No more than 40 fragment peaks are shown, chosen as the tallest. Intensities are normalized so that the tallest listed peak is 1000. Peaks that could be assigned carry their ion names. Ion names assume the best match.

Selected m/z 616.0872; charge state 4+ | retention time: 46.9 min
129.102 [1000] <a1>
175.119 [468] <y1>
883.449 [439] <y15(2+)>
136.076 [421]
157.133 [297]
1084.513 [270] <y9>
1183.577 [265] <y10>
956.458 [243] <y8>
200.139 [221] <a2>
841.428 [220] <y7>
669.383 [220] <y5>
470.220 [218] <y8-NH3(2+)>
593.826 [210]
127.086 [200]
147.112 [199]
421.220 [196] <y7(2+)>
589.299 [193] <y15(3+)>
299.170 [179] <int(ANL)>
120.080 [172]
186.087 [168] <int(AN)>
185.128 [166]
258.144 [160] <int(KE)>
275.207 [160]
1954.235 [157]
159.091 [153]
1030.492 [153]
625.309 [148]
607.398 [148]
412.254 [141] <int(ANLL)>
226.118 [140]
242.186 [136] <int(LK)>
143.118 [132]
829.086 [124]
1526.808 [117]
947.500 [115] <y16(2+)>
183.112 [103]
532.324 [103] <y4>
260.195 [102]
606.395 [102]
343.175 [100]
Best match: [Carbamyl]-IANLLKPDKEIVQDGDHMIIR (confidence 50%) or IANLLK[Carbamyl]PDKEIVQDGDHMIIR (confidence 40%)
From protein: Retinol-binding protein 1 (RBP1, P09455)
Species: Homo sapiens
Observed mass: 2460.320 Da

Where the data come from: Sample origin: Homo sapiens. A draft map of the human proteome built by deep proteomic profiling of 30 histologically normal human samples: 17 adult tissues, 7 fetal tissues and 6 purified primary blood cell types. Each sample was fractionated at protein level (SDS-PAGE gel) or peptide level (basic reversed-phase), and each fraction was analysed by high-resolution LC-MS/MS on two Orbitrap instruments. The peptides result from digestion with trypsin. Precursor fragmentation: HCD.